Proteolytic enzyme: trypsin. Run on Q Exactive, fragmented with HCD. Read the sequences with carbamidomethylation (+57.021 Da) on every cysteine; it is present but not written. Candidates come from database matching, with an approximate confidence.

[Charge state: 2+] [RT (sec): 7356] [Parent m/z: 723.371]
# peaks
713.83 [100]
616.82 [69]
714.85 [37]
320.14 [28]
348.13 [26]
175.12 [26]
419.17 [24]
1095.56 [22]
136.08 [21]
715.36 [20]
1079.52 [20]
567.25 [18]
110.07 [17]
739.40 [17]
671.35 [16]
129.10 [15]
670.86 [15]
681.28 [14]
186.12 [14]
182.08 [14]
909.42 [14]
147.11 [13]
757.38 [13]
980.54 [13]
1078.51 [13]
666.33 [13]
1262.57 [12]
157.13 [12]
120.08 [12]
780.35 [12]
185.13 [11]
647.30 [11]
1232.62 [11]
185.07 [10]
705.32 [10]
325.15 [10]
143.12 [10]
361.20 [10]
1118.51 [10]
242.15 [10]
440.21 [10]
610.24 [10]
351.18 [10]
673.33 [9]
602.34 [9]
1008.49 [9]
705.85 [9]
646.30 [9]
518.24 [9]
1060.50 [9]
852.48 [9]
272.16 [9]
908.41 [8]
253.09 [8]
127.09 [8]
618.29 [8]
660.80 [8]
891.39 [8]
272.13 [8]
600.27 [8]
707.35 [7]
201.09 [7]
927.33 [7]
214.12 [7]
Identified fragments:
175.12 y1 +R
361.20 y2 +W
602.34 y4 +QI
739.40 y5 +H
852.48 y6 +L
980.54 y7 +Q
1095.56 y8 +D
1232.62 y9 +H
616.82 y9(2+)
214.12 b2 +NV
351.18 b3 +H
707.35 b6 +DQL
186.12 a2
110.07 imm(H)
Hits:
#1 NVHDQLHQIWR, secure
Chemical formula: C64H96N22O17; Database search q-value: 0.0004